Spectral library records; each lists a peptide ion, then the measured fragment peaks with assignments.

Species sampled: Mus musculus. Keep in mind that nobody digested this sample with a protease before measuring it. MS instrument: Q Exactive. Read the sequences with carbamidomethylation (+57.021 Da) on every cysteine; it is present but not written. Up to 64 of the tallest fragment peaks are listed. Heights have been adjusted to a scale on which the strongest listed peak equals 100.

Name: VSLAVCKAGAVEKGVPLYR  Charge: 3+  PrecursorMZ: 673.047
101.070	2
102.055	3 [imm. E]
110.071	6
116.070	11
120.080	9
129.102	25
130.049	2
133.043	2 [imm. C(cam)]
133.060	2
136.075	9 [imm. Y]
143.117	1
147.076	2
159.091	2
159.112	2 [a2]
169.097	1 [b2-H2O]
169.133	1
173.128	2
183.148	2
187.107	2 [b2]
197.128	2
201.122	2
207.112	2
226.118	2
226.153	1
240.133	2
244.165	2
282.180	3 [b3-H2O]
300.191	1 [b3]
371.228	2 [b4]
548.319	6 [y4]
602.305	2
617.326	2
704.407	7 [y6]
711.389	2
741.387	2 [b7-NH3]
743.394	1
777.405	1
783.404	2
786.419	3
832.504	2 [y7]
876.457	3
884.474	9
899.484	3
961.542	2 [y8]
1260.688	2
1333.716	3
1500.732	3
1547.839	12 [y14]
1554.800	2
1598.813	7
1599.816	15
1646.895	11 [y15]
1717.931	13 [y16]
1723.911	3
1766.938	4
1794.931	7
1795.934	15
1831.025	11 [y17]
1840.023	5
1918.041	14 [y18]
1961.963	2
1973.028	5
2000.037	3
2017.093	100
Posterior probability: 99%